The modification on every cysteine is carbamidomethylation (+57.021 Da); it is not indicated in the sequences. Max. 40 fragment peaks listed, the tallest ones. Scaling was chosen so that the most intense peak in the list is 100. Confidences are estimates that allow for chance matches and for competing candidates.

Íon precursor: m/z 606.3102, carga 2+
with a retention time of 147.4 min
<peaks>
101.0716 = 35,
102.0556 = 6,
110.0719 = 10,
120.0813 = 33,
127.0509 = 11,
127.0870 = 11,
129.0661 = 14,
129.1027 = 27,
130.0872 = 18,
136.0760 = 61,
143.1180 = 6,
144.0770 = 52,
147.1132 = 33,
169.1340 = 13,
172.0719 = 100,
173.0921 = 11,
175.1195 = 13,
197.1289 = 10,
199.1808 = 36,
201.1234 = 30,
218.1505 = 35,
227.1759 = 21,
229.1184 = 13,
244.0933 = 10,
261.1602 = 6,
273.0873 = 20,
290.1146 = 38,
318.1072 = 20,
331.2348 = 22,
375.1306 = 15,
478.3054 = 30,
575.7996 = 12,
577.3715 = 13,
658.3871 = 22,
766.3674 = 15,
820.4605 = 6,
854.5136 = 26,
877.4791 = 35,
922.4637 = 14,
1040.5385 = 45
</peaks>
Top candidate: (+43.01)-QYGNEVFLAK
Conf.: 0.99
Modified residues: carbamylation on the N-terminus
Precursor mass error: +6.3 ppm
Explained intensity: 68%
Cleavages seen: 8 of 9
Protein match: T-complex protein 1 subunit theta (CCT8, P50990)
Protein positions: 172-181
Species: Homo sapiens
Observed mass: 1210.606 Da
Peak annotations: Q immonium = 101.0716, E immonium = 102.0556, F immonium = 120.0813, y1-H2O = 129.1027, y1-NH3 = 130.0872, Y immonium = 136.0760, a1 = 144.0770, y1 = 147.1132, b1 = 172.0719, y2-NH3 = 201.1234, y2 = 218.1505, internal-EV = 229.1184, internal-NE = 244.0933, internal-FL = 261.1602, b2-NH3 = 318.1072, y3 = 331.2348, b3-NH3 = 375.1306, y4 = 478.3054, y5 = 577.3715, y7 = 820.4605, y8 = 877.4791, y9 = 1040.5385

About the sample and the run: The sample under study is from Homo sapiens. Sample details: material: cell line; strain: IGROV1CP. Digested with trypsin. Which fragmentation method? HCD.